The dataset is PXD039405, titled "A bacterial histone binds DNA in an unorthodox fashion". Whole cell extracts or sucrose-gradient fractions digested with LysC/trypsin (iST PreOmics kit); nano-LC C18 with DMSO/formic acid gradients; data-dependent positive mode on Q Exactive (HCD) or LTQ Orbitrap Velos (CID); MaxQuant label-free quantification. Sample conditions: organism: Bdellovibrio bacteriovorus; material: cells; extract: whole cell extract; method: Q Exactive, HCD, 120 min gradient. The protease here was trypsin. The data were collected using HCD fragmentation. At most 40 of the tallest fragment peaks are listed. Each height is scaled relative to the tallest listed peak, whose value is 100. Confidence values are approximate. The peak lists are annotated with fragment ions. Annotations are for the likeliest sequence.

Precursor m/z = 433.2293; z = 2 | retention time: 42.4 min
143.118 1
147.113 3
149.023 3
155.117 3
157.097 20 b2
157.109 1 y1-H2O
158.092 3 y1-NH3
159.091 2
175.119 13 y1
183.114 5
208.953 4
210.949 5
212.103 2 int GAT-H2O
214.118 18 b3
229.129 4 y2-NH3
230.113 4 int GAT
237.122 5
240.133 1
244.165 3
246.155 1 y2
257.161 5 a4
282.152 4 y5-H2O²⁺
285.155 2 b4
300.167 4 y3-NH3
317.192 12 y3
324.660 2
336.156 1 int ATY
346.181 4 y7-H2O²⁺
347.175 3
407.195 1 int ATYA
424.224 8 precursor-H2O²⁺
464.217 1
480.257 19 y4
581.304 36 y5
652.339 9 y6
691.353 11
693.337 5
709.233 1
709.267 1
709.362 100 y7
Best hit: GVGATYAAR 99%
Molecular formula: C37H60N12O12
Calculated monoisotopic mass: 864.4454 Da
Precursor error: -1.5 ppm
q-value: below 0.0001
Source protein: Adventurous gliding motility protein U (B9G79_14345, A0A1Z3NB59)
Location: 899-907
Protein's organism: Bdellovibrio bacteriovorus